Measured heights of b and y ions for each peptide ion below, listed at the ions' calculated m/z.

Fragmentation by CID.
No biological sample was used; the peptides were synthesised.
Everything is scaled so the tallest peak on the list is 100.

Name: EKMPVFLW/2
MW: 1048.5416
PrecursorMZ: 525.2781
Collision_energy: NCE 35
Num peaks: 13
205.10 100 y1
258.14 1 b2
318.18 63 y2
389.19 8 b3
423.23 7 b7++
465.25 75 y3
486.24 1 b4
564.32 3 y4
585.31 10 b5
661.37 51 y5
732.37 11 b6
792.41 32 y6
845.46 61 b7

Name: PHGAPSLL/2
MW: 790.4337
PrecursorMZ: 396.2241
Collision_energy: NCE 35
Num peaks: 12
132.10 25 y1
235.12 1 b2
245.19 8 y2
274.13 3 b6++
330.68 46 b7++
332.22 2 y3
363.18 13 b4
429.27 15 y4
460.23 2 b5
500.31 1 y5
547.26 13 b6
660.35 100 b7

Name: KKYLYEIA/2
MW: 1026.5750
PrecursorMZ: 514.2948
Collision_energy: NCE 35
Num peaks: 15
203.14 13 y2
257.20 3 b2
332.18 3 y3
348.71 2 b5++
413.23 12 b6++
420.26 3 b3
450.25 2 y7++
469.77 100 b7++
495.24 18 y4
533.34 12 b4
696.41 15 b5
771.39 3 y6
825.45 34 b6
899.49 7 y7
938.53 4 b7

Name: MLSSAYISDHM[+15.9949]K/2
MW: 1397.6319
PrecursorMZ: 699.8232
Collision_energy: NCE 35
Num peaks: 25
245.13 11 b2
294.15 11 y2
332.16 7 b3
431.21 24 y3
455.21 6 y7++
490.23 11 b5
490.73 6 y8++
534.24 15 y9++
546.23 31 y4
577.76 100 y10++
626.77 2 b11++
633.27 74 y5
634.30 37 y11++
653.30 17 b6
746.35 54 y6
766.38 13 b7
853.41 4 b8
909.41 89 y7
968.44 9 b9
980.45 22 y8
1067.48 20 y9
1105.50 19 b10
1154.51 54 y10
1252.53 6 b11
1267.60 2 y11

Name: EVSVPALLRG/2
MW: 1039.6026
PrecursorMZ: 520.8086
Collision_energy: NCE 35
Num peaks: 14
229.12 3 b2
232.14 2 y2
313.70 7 y6++
316.15 1 b3
345.22 5 y3
406.75 2 y8++
415.22 8 b4
458.31 2 y4
483.29 4 b9++
512.27 2 b5
529.35 1 y5
626.40 100 y6
725.47 2 y7
812.50 12 y8

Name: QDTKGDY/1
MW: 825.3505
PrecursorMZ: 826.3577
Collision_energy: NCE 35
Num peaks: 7
345.14 4 b3
473.24 8 b4
482.22 16 y4
530.26 5 b5
583.27 100 y5
645.28 38 b6
698.30 4 y6

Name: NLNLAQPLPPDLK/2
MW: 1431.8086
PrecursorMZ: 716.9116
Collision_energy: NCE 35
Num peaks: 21
228.13 5 b2
260.20 3 y2
342.18 6 b3
455.26 14 b4
472.28 5 y4
526.30 18 b5
569.33 100 y5
603.35 12 y11++
654.36 31 b6
659.89 3 y12++
682.41 2 y6
751.41 1 b7
779.47 67 y7
864.49 60 b8
907.52 25 y8
961.55 4 b9
978.56 29 y9
1091.65 7 y10
1173.63 6 b11
1205.69 9 y11
1286.71 4 b12